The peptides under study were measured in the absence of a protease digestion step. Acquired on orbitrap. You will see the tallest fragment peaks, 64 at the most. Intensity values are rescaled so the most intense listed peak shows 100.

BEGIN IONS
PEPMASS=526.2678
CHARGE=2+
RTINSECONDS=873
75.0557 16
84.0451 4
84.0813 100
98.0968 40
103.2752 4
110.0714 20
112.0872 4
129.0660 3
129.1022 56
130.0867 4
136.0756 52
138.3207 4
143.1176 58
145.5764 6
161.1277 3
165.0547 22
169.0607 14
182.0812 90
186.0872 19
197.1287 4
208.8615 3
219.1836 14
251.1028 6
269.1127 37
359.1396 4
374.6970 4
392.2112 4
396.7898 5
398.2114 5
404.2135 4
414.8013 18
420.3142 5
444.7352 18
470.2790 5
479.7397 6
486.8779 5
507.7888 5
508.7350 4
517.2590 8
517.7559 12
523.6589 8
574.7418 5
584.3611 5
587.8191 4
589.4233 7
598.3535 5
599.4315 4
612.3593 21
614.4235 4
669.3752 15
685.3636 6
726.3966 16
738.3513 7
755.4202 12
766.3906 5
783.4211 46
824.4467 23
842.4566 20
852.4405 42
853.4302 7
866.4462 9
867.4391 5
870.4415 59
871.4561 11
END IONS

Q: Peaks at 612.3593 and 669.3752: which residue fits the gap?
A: The difference is 57.0159, which corresponds to glycine (G), residue mass 57.0215.

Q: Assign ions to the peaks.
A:
182.0812,y1 +Y
269.1127,y2 +S
738.3513,y8
866.4462,y9 +K
186.0872,b2 +GQ
470.2790,b4 +KR
612.3593,b6 +AA
669.3752,b7 +G
726.3966,b8 +G
783.4211,b9 +G
392.2112,b9++
870.4415,b10 +S
251.1028,y2-H2O
169.0607,b2-NH3
766.3906,b9-NH3
852.4405,b10-H2O
853.4302,b10-NH3
584.3611,a6
755.4202,a9
842.4566,a10
517.2590,p-H2O++
517.7559,p-NH3++
129.0660,AG internal
84.0451,immonium Q-NH3
84.0813,immonium K-NH3
112.0872,immonium R-NH3
136.0756,immonium Y

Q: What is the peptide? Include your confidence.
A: GQKRAAGGGSY
Estimated confidence: very high, 99%
Also possible: nothing close

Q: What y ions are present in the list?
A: y1, y2, y8 and y9.

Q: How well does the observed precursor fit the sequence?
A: Error +0.4 ppm vs. calculated m/z 526.2676.

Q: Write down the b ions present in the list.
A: b2, b4, b6, b7, b8, b9 and b10.

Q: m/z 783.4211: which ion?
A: The signal at m/z 783.4211 corresponds to b9, namely the first 9 residues (GQKRAAGGG), charge 1+.